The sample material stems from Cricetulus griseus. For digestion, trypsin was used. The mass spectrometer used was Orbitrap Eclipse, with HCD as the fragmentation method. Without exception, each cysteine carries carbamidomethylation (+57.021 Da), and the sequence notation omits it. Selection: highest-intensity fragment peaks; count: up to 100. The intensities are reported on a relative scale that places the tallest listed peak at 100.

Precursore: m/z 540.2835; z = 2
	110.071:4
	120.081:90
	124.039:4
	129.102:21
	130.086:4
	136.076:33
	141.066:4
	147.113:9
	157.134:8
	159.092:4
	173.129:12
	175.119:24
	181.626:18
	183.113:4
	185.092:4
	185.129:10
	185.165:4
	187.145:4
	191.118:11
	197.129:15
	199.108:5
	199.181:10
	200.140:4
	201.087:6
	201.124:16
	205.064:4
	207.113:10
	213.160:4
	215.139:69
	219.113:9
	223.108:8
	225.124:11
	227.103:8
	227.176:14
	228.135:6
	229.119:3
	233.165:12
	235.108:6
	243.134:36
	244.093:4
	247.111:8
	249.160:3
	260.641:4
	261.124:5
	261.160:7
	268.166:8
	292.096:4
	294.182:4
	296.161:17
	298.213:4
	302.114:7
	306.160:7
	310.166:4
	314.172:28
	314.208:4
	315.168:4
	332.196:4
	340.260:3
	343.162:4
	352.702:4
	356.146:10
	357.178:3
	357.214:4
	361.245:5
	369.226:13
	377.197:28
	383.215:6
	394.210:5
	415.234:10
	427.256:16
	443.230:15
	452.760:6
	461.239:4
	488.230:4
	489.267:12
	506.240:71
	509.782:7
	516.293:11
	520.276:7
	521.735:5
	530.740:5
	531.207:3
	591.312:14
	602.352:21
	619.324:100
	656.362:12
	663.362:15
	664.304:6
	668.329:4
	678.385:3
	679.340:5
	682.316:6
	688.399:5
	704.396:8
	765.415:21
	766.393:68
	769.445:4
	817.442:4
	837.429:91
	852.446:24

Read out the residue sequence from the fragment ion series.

The precursor ion at m/z 540.2835 carries charge 2+, so its neutral mass is 1078.552 Da.

Starting from water plus a proton (19.018), the y series reads from the C-terminus:
y1 175.119: +156.101 = R
y2 306.160: +131.041 = M
y3 377.197: +71.037 = A
y4 506.240: +129.043 = E
y5 619.324: +113.084 = L/I
y6 766.393: +147.069 = F
y7 837.429: +71.036 = A
Final y -> MH+: 242.13 = a gap that fits E + L/I, or K + N (order open)

In the b series, reading runs from the N-terminus and begins at a proton (1.007):
b2 243.134: +242.127 = a gap that fits E + L/I, or K + N (order open)
b3 314.172: +71.038 = A
b4 461.239: +147.067 = F

Partial sequence: <242.127>AFLEAMR. Leu and Ile weigh the same, so both are written L.

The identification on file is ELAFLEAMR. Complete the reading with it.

EL weighs 242.127, for the gap of 242.127.
Calculated mass 1078.548 Da; observed 1078.552 Da.

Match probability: 0.99
Peaks accounted for: y(1) = 175.119; y(2) = 306.160; y(3) = 377.197; y(4) = 506.240; y(5) = 619.324; y(5)++ = 310.166; y(6) = 766.393; y(7) = 837.429; b(2) = 243.134; b(3) = 314.172; b(4) = 461.239; y(4)-H2O = 488.230; b(2)-H2O = 225.124; b(3)-H2O = 296.161; b(4)-H2O = 443.230; a(2) = 215.139; int. LA-CO = 157.134; int. LA = 185.129; int. AF-CO = 191.118; int. EA = 201.087; int. AF = 219.113; int. FL-CO = 233.165; int. FL = 261.160; int. LAF = 332.196; Imm-F = 120.081
Apparently also in the isolation window: LKVEDALSYLDQVK (3+, m/z 540.97): y(1) = 147.113; y(4) = 489.267; y(5) = 602.352; b(6) = 656.362; y(6) = 765.415; b(7) = 769.445; y(7) = 852.446